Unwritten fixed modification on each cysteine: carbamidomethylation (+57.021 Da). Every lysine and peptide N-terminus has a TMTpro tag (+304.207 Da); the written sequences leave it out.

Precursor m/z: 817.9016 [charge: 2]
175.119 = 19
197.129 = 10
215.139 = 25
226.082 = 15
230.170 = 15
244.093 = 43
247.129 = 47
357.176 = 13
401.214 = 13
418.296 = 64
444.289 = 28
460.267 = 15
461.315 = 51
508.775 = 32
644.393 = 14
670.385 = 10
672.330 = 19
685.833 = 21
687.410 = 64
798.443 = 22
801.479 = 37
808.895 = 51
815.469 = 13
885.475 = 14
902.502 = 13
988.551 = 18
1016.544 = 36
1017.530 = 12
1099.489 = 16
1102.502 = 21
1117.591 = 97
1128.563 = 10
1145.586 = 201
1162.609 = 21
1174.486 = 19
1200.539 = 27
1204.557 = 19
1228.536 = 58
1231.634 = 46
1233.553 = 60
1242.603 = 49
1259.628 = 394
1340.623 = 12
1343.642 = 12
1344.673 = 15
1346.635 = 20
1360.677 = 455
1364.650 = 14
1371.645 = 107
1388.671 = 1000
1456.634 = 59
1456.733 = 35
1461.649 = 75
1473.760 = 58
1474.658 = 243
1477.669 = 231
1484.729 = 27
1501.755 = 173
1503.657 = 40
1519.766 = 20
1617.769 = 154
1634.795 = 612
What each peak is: 247.129 is y2 +ID | 1174.486 is y11 | 461.315 is b1 +R | 687.410 is b3 +PE | 815.469 is b5 +GA | 902.502 is b6 +S | 1016.544 is b7 +N | 508.775 is b7++ | 1145.586 is b8 +E | 1259.628 is b9 +N | 1388.671 is b10 +E | 1501.755 is b11 +I | 670.385 is b3-NH3 | 798.443 is b5-NH3 | 885.475 is b6-NH3 | 1128.563 is b8-NH3 | 1242.603 is b9-NH3 | 1371.645 is b10-NH3 | 685.833 is b10-H2O++ | 1484.729 is b11-NH3 | 988.551 is a7 | 1117.591 is a8 | 1231.634 is a9 | 1360.677 is a10 | 1473.760 is a11 | 808.895 is precursor-H2O++ | 1634.795 is precursor | 226.082 is internal NE-H2O | 244.093 is internal NE | 357.176 is internal NEI
Best hit: RPEGASNENEID (firm)
Elemental formula: C60[13C]7H108N18[15N]2O27
Calculated mass: 1633.7868 Da
Share of listed intensity explained: 72%
Backbone bonds with an ion: 9 of 11
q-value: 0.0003
Source protein: Peroxisomal membrane protein PEX14 (PEX14, A0A9F2N152)
Protein positions: 366-377
Residues the ladder does not order: P2-E3, G4-A5

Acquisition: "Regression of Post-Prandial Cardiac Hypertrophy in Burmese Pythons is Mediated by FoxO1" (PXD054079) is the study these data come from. The sample comes from Python bivittatus. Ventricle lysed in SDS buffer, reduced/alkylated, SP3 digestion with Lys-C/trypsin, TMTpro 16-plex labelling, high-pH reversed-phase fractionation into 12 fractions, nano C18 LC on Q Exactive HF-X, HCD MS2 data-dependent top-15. Sample conditions: material: heart ventricle tissue; mixed: pooled feeding timepoints (TMT multiplex). Protease: trypsin. Which instrument? Q Exactive HF-X. Note that fragments of known charge are reported as if singly charged.